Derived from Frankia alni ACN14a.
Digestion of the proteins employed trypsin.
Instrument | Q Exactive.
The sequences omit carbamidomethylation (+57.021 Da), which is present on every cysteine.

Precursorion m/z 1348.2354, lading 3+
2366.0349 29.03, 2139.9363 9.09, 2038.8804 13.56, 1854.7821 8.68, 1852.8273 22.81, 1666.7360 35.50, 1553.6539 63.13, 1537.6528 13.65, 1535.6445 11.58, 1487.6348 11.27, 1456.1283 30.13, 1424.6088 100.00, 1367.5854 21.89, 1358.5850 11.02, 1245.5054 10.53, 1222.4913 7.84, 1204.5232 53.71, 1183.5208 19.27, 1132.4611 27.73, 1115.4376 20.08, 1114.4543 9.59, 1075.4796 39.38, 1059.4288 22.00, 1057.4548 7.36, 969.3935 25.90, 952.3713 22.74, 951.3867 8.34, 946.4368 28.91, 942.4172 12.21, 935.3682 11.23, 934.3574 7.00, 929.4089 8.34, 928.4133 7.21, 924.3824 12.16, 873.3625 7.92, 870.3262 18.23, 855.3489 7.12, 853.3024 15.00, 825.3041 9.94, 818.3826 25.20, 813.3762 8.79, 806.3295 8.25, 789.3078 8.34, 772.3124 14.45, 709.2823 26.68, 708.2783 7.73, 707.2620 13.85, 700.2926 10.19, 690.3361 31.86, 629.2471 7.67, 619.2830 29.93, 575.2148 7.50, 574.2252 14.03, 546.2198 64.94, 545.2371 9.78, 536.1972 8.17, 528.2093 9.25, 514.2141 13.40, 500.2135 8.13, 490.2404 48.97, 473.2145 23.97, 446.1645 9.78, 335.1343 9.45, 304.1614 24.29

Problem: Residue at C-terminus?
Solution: Arginine [R].

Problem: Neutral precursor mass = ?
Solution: 4041.684 Da, where the mass equals 3 times (m/z − 1.00728).

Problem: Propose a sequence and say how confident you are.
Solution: YDEQGNYVYPEGFDPETGEWLEGYEEQQAEWER
Estimated probability: 99%
Lower-ranked matches: n/a

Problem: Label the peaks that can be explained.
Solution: 304.1614 -> y2, 335.1343 -> int. GNY, 473.2145 -> y3-NH3, 490.2404 -> y3, 514.2141 -> int. PETGE, 536.1972 -> b4, 546.2198 -> int. PEGFD, 575.2148 -> b5-H2O, 619.2830 -> y4, 700.2926 -> int. PETGEW, 707.2620 -> b6, 818.3826 -> y6, 853.3024 -> b7-NH3, 870.3262 -> b7, 929.4089 -> y7-NH3, 946.4368 -> y7, 951.3867 -> b8-H2O, 952.3713 -> b8-NH3, 969.3935 -> b8, 1075.4796 -> y8, 1114.4543 -> b9-H2O, 1115.4376 -> b9-NH3, 1132.4611 -> b9, 1183.5208 -> y19^2, 1204.5232 -> y9, 1367.5854 -> y10, 1424.6088 -> y11, 1456.1283 -> y24^2, 1535.6445 -> y12-H2O, 1537.6528 -> y25^2, 1553.6539 -> y12, 1666.7360 -> y13, 1852.8273 -> y14, 2038.8804 -> y16, 2139.9363 -> y17, 2366.0349 -> y19

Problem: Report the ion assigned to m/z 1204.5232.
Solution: m/z 1204.5232 is labelled y9, which refers to the last 9 residues (EEQQAEWER), charge 1+.

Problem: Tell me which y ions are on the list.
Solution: y2, y3, y4, y6, y7, y8, y9, y10, y11, y12, y13, y14, y16, y17, y19, y24 and y25.